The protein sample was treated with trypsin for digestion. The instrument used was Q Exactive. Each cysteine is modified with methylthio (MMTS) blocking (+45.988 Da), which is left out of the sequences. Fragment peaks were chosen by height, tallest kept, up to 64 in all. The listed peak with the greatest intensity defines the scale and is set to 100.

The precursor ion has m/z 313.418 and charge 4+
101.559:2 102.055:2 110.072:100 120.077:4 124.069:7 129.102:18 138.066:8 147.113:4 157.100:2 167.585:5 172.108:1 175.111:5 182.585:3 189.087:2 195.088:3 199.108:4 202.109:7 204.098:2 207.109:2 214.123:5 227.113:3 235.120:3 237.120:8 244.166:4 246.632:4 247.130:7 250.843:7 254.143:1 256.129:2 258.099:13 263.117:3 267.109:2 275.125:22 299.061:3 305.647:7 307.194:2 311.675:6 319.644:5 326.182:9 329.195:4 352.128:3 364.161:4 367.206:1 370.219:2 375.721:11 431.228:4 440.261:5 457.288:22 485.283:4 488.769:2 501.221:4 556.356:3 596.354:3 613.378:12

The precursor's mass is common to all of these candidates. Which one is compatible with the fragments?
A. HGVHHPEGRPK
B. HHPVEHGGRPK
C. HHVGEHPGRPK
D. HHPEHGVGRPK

D

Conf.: 99%
Fragment annotation: 102.055 (Imm-E), 110.072 (Imm-H), 129.102 (y1-H2O), 138.066 (b2(2+)), 147.113 (y1), 195.088 (internal HG), 235.120 (internal HP), 244.166 (y2), 247.130 (a2), 267.109 (internal EH), 275.125 (b2), 307.194 (y6(2+)), 319.644 (b5(2+)), 326.182 (y9(3+)), 364.161 (internal HPE), 367.206 (y7-NH3(2+)), 370.219 (internal GVGR), 375.721 (y7(2+)), 440.261 (y4-NH3), 457.288 (y4), 488.769 (y9(2+)), 501.221 (b4), 556.356 (y5), 596.354 (y6-NH3), 613.378 (y6)